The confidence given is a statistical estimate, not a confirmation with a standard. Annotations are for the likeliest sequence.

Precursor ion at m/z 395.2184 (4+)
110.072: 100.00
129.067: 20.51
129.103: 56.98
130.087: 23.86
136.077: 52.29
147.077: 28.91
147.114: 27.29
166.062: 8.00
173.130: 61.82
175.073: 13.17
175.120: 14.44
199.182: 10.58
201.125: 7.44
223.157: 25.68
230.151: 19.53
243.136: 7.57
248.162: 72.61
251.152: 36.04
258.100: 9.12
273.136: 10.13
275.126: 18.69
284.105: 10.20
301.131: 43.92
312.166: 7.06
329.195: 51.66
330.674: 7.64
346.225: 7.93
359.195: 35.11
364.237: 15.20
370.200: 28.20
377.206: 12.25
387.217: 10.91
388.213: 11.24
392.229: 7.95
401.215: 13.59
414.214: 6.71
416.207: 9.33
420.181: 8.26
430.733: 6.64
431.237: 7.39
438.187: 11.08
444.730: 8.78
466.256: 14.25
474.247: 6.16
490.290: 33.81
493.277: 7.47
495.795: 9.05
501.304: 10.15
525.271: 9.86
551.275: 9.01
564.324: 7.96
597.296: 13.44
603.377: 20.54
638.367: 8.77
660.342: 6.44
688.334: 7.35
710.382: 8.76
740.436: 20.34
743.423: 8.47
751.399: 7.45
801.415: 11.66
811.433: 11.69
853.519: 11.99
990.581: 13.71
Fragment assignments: 147.114 [y1] | 248.162 [y2] | 377.206 [y3] | 490.290 [y4] | 603.377 [y5] | 740.436 [y6] | 853.519 [y7] | 990.581 [y8] | 495.795 [y8++] | 564.324 [y9++] | 175.073 [b2] | 129.103 [y1-H2O] | 130.087 [y1-NH3] | 230.151 [y2-H2O] | 359.195 [y3-H2O] | 147.077 [a2] | 173.130 [SL-CO internal] | 201.125 [SL internal] | 223.157 [HL-CO internal] | 243.136 [IE internal] | 251.152 [HL internal] | 273.136 [YH-CO internal] | 275.126 [HH internal] | 301.131 [YH internal] | 364.237 [LHI internal] | 388.213 [HHL internal] | 414.214 [LYH internal] | 493.277 [HIIE internal] | 525.271 [HHLH internal] | 551.275 [LYHH internal] | 110.072 [imm(H)] | 136.077 [imm(Y)]
Rank 1: SSLYHHLHIIETK
P(correct): 99%
Elemental formula: C72H112N20O20 | Monoisotopic mass: 1576.8362 Da | Taxon: Homo sapiens | Neutral mass: 1576.844 Da | Residues the ladder does not order: L3-Y4

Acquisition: The sample analysed here came from Homo sapiens. Fragmentation: HCD.